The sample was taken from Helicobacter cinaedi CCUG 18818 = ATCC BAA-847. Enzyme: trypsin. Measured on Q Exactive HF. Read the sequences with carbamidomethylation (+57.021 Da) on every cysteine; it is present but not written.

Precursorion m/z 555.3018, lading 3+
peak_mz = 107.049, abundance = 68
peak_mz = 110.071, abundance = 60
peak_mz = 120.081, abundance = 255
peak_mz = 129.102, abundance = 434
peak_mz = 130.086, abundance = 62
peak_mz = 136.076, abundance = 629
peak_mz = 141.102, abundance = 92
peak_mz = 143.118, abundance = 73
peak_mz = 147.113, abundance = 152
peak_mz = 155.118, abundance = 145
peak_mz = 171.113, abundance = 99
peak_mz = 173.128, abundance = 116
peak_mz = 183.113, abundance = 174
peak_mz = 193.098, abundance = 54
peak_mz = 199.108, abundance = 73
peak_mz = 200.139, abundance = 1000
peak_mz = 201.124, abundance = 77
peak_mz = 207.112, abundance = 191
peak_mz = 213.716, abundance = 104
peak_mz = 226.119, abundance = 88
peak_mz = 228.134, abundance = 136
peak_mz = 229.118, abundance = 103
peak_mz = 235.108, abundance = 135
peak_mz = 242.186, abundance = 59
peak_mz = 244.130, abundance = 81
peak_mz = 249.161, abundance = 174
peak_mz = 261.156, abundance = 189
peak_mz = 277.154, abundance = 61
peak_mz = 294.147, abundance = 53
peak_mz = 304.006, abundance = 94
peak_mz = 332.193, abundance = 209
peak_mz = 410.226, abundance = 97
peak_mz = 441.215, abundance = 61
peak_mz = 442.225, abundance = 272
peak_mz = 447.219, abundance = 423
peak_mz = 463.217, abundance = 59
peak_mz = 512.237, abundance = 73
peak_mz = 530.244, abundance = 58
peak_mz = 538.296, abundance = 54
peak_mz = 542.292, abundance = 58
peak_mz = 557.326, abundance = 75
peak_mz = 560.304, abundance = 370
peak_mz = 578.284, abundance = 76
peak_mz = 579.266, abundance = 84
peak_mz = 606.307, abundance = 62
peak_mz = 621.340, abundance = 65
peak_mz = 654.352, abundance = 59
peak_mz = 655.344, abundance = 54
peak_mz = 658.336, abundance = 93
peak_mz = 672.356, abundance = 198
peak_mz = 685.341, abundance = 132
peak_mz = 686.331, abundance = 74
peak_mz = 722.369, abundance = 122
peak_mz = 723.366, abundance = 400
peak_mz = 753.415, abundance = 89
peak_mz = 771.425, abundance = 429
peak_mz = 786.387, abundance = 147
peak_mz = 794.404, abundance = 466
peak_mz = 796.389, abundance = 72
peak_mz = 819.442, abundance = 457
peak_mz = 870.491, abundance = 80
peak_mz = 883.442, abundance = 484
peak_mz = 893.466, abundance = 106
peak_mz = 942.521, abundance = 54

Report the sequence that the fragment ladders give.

The precursor m/z of 555.3018 at charge 3+ translates to a neutral mass of 1662.884 Da.

The y series is read from the C-terminus and starts from water plus a proton (19.018):
y1 147.113: +128.095 = K
y2 261.156: +114.043 = N
y3 332.193: +71.037 = A
y4 447.219: +115.026 = D
y5 560.304: +113.085 = L/I
y6 723.366: +163.062 = Y
y7 794.404: +71.038 = A
y8 893.466: +99.062 = V
Taking the last y ion from MH+ leaves 770.42 = residues not identified by this step

The b-ion series, read from the N-terminus, with a start of 1.007 (one proton):
b2 242.186: +241.179 = a gap that may be K + L/I (this step gives no order)
b? 557.326: +315.140 = a gap that may be E + W (this step gives no order)
b? 672.356: +115.030 = D
b? 771.425: +99.069 = V
b? 870.491: +99.066 = V

Combined: <241.179><315.140>DVVAYLDANK. These steps give only the mass of each gap. Mass does not tell L from I, so L stands for either.

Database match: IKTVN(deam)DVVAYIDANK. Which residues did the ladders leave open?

IK weighs 241.179, for the gap of 241.179.
TVN(deam) weighs 315.143, for the gap of 315.140.
The whole peptide comes to 1662.883 Da, against 1662.884 measured.

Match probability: 0.95
Matched peaks: 129.102 is y(1)-18, 130.086 is y(1)-17, 136.076 is immonium Y, 147.113 is y(1), 242.186 is b(2), 244.130 is y(2)-17, 261.156 is y(2), 332.193 is y(3), 447.219 is y(4), 463.217 is int. AYID, 542.292 is y(5)-18, 557.326 is b(5), 560.304 is y(5), 658.336 is b(12)-17^2, 672.356 is b(6), 723.366 is y(6), 753.415 is b(7)-18, 771.425 is b(7), 794.404 is y(7), 870.491 is b(8), 893.466 is y(8)